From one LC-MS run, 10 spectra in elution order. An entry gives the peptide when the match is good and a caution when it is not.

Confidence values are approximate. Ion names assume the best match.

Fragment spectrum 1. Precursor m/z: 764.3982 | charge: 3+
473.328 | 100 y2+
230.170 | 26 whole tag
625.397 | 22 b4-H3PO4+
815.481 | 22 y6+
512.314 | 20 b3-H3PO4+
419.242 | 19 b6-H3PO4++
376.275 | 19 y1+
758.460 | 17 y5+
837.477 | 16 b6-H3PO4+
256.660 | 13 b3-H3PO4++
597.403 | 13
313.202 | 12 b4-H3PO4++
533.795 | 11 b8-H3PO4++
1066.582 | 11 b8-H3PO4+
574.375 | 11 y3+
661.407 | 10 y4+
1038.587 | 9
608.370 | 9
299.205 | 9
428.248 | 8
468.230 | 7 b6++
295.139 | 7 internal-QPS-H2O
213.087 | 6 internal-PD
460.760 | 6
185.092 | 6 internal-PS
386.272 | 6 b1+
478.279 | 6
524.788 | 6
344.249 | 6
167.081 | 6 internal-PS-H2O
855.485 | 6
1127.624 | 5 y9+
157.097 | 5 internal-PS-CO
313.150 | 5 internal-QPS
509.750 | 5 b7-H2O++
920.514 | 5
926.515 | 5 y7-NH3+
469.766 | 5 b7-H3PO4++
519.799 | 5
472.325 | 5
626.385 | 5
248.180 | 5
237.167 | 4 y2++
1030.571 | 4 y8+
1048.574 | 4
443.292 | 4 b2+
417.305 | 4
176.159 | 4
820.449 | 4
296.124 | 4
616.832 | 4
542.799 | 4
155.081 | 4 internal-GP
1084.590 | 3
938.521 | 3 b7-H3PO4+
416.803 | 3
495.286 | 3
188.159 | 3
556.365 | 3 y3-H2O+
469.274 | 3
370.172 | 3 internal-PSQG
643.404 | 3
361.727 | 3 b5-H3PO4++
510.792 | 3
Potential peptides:
#1 [+229.1629]-RGS[+79.9663]LPDTQPSQGPSTPK[+229.1629], 0.99
Calculated monoisotopic mass: 2290.1724 Da
Explained intensity: 74%
Backbone bonds with an ion: 11 of 16

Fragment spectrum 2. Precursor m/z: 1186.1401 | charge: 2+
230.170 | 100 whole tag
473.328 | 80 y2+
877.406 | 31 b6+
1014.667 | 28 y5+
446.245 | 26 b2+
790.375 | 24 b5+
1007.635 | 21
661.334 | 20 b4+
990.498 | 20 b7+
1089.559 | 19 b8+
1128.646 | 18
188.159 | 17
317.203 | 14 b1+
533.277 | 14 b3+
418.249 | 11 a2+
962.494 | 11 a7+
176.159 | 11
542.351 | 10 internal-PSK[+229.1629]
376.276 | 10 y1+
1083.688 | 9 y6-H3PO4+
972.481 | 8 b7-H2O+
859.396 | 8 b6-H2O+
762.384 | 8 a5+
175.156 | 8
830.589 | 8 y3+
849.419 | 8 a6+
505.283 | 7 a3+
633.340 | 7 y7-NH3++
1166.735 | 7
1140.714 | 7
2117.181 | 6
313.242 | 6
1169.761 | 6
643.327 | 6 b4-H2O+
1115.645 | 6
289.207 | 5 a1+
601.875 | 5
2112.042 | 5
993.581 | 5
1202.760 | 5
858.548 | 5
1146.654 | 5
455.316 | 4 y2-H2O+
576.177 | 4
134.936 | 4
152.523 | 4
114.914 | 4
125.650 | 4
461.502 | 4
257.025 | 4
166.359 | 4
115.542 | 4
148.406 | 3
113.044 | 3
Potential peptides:
#1 [+229.1629]-SESQESLVTS[+79.9663]PSK[+229.1629]PK[+229.1629], 0.98
Calculated monoisotopic mass: 2370.2652 Da
Explained intensity: 73%
Backbone bonds with an ion: 12 of 14

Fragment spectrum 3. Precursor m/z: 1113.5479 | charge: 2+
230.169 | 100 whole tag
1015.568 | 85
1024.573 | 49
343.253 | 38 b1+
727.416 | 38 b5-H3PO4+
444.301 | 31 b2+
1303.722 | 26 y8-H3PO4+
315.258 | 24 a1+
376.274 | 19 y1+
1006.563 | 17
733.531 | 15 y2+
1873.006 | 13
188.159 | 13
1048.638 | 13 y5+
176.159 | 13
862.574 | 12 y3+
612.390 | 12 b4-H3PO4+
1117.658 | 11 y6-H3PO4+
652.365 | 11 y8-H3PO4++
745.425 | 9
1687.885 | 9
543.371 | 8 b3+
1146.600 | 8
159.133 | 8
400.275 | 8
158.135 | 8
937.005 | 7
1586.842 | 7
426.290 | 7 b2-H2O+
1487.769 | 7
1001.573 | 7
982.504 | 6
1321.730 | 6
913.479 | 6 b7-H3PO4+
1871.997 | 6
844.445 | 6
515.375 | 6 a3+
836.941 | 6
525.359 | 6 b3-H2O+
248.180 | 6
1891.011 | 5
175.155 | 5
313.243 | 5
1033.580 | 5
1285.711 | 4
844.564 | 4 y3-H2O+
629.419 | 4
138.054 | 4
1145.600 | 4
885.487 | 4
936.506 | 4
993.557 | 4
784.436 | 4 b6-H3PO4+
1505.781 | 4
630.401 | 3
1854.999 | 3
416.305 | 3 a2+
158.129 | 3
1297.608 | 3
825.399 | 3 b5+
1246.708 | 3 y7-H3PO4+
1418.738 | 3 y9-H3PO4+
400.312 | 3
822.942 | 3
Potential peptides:
#1 [+229.1629]-LTVS[+79.9663]DGES[+79.9663]GEEK[+229.1629]K[+229.1629], 0.98
Calculated monoisotopic mass: 2225.0838 Da
Explained intensity: 52%
Backbone bonds with an ion: 8 of 12
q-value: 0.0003

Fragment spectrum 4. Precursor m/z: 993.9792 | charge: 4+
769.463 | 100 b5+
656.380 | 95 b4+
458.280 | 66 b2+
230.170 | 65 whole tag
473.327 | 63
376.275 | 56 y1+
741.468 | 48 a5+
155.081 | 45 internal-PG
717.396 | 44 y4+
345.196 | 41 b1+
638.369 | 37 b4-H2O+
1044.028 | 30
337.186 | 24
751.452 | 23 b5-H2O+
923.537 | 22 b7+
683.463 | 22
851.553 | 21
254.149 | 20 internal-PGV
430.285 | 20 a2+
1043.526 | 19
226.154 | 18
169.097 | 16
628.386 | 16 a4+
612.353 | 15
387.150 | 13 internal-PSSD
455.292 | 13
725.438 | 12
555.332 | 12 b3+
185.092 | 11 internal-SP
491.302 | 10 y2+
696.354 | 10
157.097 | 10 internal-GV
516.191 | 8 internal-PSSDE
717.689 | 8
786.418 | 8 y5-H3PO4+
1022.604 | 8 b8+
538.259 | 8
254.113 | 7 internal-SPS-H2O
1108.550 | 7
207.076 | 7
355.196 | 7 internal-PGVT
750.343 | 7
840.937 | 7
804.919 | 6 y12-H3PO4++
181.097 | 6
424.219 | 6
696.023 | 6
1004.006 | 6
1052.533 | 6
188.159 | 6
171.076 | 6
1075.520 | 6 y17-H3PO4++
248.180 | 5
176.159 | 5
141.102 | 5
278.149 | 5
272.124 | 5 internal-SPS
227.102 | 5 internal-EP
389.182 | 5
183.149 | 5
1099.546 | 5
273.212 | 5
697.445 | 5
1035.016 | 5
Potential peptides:
#1 [+229.1629]-DLPTIPGVTSPSSDEPPM[+15.9949]EASQSHLRNS[+79.9663]PEDK[+229.1629], 0.70
#2 [+229.1629]-DLPTIPGVTSPSSDEPPM[+15.9949]EASQS[+79.9663]HLRNSPEDK[+229.1629], 0.10
#3 [+229.1629]-DLPTIPGVTSPSSDEPPM[+15.9949]EAS[+79.9663]QSHLRNSPEDK[+229.1629], 0.05
The doubt is over which residue is modified.

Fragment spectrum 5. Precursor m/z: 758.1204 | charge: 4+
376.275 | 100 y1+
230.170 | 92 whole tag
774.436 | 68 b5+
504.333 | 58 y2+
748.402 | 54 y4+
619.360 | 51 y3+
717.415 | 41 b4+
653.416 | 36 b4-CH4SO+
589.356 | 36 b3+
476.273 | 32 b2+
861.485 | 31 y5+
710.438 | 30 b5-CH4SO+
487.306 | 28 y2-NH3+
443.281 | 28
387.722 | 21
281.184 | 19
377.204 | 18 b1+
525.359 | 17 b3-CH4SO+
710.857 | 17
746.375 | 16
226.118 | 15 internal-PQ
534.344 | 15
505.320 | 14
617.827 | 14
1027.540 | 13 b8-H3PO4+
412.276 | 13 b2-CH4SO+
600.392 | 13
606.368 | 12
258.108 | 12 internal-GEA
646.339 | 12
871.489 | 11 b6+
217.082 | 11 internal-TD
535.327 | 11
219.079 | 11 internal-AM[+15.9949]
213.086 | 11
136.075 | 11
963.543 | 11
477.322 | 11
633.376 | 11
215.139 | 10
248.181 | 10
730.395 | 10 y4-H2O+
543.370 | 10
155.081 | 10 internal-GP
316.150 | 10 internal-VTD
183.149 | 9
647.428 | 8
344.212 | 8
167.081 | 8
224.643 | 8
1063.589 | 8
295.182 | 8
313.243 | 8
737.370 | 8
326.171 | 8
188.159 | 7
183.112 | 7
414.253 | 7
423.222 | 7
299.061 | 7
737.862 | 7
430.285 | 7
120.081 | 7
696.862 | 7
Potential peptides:
#1 [+229.1629]-M[+15.9949]VIQGPSS[+79.9663]PQGEAM[+15.9949]VTDVLEDQK[+229.1629], 0.75
#2 [+229.1629]-M[+15.9949]VIQGPS[+79.9663]SPQGEAM[+15.9949]VTDVLEDQK[+229.1629], 0.20
The doubt is over which residue is modified.

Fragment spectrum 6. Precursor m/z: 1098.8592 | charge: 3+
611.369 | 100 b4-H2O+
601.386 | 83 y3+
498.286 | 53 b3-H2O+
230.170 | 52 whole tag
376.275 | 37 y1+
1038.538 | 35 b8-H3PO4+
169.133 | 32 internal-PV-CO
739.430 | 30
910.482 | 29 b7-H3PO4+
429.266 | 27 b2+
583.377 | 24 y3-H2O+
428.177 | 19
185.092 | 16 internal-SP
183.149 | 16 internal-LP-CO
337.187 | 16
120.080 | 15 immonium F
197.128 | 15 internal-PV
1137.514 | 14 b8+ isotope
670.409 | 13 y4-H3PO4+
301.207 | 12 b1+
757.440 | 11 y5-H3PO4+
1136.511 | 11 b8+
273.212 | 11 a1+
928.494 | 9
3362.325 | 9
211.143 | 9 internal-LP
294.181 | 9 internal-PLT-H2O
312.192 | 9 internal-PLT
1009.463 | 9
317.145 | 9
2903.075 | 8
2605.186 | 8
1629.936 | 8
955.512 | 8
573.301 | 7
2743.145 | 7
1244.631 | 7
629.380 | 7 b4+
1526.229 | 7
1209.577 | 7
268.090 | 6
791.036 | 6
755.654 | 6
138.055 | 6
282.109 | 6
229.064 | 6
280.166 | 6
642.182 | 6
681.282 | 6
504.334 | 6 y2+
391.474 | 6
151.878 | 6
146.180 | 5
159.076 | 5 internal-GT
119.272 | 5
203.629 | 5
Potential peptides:
#1 [+229.1629]-AQSLPS[+79.9663]DQPVGTFSPLTTSDTSS[+79.9663]PQK[+229.1629], 0.40
#2 [+229.1629]-AQS[+79.9663]LPSDQPVGTFSPLTTSDTSS[+79.9663]PQK[+229.1629], 0.35
The doubt is over which residue is modified.

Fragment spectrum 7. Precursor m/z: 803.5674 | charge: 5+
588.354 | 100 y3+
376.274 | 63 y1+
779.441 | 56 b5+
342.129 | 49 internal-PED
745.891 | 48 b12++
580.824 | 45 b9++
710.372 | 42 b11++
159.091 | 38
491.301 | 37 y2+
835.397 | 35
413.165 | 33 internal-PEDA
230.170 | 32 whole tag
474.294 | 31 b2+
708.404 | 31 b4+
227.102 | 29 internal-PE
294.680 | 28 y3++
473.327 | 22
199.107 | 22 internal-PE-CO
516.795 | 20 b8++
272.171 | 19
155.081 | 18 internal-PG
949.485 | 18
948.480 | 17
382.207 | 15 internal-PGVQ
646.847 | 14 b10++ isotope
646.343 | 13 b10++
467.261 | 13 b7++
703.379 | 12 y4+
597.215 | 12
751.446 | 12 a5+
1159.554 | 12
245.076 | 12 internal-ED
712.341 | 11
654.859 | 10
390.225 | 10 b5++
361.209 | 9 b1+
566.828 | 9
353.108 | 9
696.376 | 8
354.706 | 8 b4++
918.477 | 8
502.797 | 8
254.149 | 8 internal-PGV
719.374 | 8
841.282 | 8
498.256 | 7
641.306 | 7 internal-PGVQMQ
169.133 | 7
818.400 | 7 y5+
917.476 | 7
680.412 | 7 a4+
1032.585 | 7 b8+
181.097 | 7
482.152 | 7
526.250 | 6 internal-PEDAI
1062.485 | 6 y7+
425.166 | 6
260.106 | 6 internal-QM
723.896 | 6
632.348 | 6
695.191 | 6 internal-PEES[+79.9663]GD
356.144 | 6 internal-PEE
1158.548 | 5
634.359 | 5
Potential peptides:
#1 [+229.1629]-MLPHAPGVQMQAIPEDAIPEES[+79.9663]GDEDEDDPDK[+229.1629], 0.99
Calculated monoisotopic mass: 4012.8001 Da
Explained intensity: 73%
Backbone bonds with an ion: 16 of 31
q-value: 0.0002

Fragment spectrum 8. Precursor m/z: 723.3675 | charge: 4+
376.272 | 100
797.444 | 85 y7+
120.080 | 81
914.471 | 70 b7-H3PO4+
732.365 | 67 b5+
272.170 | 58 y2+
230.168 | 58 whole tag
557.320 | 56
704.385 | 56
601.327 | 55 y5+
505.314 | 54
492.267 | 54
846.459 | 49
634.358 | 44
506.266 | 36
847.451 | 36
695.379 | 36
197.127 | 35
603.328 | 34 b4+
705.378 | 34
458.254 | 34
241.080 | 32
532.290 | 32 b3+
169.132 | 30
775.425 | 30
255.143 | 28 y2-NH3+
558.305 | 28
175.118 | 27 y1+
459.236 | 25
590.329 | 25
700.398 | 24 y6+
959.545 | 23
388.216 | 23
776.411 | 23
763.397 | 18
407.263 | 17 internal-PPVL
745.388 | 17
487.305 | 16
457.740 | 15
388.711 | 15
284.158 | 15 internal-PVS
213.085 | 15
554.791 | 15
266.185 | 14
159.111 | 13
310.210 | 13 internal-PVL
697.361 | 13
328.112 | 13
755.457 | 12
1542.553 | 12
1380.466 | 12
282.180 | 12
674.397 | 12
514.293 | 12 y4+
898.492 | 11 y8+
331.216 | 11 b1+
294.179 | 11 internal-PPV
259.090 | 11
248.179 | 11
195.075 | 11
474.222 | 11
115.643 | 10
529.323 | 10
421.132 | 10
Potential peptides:
#1 [+229.1629]-TNSAEVT[+79.9663]PPVLSVMGEATPVSIEPR, 0.99
Calculated monoisotopic mass: 2889.4398 Da
Explained intensity: 34%
Backbone bonds with an ion: 11 of 24
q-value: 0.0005

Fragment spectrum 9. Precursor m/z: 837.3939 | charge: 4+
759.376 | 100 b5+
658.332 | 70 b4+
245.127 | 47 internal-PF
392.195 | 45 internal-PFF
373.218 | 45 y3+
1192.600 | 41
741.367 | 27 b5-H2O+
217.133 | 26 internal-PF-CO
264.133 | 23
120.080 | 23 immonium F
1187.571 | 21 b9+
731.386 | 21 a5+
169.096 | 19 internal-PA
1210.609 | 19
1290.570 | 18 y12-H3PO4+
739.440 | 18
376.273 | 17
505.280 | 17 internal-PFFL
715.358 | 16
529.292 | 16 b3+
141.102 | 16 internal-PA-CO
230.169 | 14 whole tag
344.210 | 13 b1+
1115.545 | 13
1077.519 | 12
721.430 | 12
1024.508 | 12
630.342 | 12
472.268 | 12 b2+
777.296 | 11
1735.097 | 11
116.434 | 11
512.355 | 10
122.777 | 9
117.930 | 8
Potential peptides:
#1 [+229.1629]-NQGETPTTEVPAPFFLPASLS[+79.9663]ANNT[+79.9663]PTR, 0.45
#2 [+229.1629]-NQGETPTTEVPAPFFLPAS[+79.9663]LSANNT[+79.9663]PTR, 0.35
#3 [+229.1629]-NQGETPTTEVPAPFFLPAS[+79.9663]LS[+79.9663]ANNTPTR, 0.05
The doubt is over which residue is modified.

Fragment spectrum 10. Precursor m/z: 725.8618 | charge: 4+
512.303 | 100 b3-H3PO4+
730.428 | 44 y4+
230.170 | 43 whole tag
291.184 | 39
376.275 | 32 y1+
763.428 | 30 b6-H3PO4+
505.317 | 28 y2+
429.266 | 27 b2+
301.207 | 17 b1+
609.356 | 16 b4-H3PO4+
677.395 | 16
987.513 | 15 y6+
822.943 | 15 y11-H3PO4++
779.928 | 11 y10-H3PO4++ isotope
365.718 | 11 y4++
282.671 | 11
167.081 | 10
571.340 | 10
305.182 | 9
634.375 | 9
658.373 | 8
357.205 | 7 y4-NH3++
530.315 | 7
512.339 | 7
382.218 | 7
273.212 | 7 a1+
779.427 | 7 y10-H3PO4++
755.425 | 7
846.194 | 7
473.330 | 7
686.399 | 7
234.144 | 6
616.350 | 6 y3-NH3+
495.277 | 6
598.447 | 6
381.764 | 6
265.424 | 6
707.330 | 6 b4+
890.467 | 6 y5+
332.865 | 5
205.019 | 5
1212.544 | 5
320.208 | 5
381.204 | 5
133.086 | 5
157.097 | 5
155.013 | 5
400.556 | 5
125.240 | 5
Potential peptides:
#1 [+229.1629]-AQT[+79.9663]PPGPSLSGSK[+229.1629]S[+79.9663]PC[+57.0215]PQEK[+229.1629], 0.75
#2 [+229.1629]-AQT[+79.9663]PPGPSLSGS[+79.9663]K[+229.1629]SPC[+57.0215]PQEK[+229.1629], 0.20
The doubt is over which residue is modified.

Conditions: Derived from Homo sapiens. Sample details: material: biliary tract cancer cells; strain: KKU-213; time: 30 min; extract: Fe(III)-IMAC phosphopeptide enrichment. Protease: trypsin. Spectra from Q Exactive.